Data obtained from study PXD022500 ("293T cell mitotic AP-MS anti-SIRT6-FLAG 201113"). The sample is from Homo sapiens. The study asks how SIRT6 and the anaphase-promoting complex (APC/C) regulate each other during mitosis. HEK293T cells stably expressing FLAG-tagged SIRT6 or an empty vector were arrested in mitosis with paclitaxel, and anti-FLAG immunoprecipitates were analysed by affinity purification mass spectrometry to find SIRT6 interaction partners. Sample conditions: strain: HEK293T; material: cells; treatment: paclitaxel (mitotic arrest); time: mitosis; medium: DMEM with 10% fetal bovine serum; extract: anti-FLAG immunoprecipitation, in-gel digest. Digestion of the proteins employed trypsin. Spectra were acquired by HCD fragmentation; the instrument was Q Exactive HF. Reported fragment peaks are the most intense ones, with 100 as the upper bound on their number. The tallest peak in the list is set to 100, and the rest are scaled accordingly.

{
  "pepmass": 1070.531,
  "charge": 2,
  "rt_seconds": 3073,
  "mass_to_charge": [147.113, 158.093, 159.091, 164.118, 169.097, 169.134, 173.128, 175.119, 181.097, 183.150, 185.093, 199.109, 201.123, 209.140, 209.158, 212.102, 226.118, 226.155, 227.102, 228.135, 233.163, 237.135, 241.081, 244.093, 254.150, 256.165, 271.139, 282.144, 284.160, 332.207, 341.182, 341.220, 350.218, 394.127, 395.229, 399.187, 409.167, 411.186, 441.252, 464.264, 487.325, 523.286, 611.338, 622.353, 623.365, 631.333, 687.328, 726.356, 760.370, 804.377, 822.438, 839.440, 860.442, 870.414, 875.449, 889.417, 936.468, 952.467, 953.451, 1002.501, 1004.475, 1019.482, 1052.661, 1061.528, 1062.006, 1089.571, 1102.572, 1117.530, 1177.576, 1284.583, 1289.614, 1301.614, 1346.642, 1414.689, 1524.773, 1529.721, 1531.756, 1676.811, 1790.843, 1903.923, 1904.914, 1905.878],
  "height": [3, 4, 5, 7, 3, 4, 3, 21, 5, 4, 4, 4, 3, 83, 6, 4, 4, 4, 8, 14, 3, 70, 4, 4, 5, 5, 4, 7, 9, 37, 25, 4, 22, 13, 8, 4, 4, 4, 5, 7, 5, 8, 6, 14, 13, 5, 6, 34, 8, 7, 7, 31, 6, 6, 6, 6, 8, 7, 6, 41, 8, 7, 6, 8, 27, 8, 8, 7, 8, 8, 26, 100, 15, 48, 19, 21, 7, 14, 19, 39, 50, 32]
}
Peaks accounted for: {"175.119": "y(1)", "631.333": "y(4)", "760.370": "y(5)", "889.417": "y(6)", "1002.501": "y(7)", "1117.530": "y(8)", "1301.614": "y(10)", "1414.689": "y(11)", "1529.721": "y(12)", "1676.811": "y(13)", "1790.843": "y(14)", "1903.923": "y(15)", "952.467": "y(15) 2+", "237.135": "b(2)", "350.218": "b(3)", "464.264": "b(4)", "611.338": "b(5)", "726.356": "b(6)", "839.440": "b(7)", "158.093": "y(1)-NH3", "1284.583": "y(10)-NH3", "332.207": "b(3)-H2O", "209.140": "a(2)", "1061.528": "precursor-H2O 2+", "1062.006": "precursor-NH3 2+", "185.093": "int. PS", "228.135": "int. IN", "1904.914": "y(15) M+1"}
Suggested sequence: HVINFDLPSDIEEYVH[Carbamidomethyl]R (favoured, 70%)